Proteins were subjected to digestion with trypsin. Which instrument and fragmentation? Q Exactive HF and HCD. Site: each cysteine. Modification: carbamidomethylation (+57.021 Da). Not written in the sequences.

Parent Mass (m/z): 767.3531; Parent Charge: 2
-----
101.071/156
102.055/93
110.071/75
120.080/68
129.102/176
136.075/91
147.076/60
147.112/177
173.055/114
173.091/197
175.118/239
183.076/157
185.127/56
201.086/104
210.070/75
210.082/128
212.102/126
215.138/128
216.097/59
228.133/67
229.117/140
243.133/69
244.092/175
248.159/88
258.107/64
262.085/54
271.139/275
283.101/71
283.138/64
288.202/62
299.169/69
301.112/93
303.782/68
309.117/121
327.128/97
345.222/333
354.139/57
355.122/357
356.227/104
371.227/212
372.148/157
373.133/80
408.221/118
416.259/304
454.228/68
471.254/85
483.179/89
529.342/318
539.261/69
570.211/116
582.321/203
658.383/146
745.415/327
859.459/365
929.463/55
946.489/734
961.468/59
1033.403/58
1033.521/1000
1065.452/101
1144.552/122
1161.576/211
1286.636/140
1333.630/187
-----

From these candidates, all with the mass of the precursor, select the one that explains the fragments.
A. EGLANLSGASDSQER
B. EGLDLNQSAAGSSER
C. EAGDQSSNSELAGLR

Option C: EAGDQSSNSELAGLR. The b and y ion matches total 1 for A, 1 for B and 15 for C.

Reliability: 90%
Matched peaks:
101.07: imm. Q
102.06: a1
173.06: internal GD
173.09: a2
175.12: y1
183.08: b2-H2O
185.13: internal LA
201.09: b2
215.14: internal EL-CO
216.10: internal QS
243.13: internal EL
244.09: internal DQ
258.11: b3
288.20: y2
301.11: internal GDQ
345.22: y3
355.12: b4-H2O
372.15: internal AGDQ
373.13: b4
416.26: y4
483.18: b5-H2O
529.34: y5
570.21: b6-H2O
658.38: y6
745.42: y7
859.46: y8
929.46: y9-NH3
946.49: y9
1033.52: y10
1144.55: y11-NH3
1161.58: y11
1333.63: y13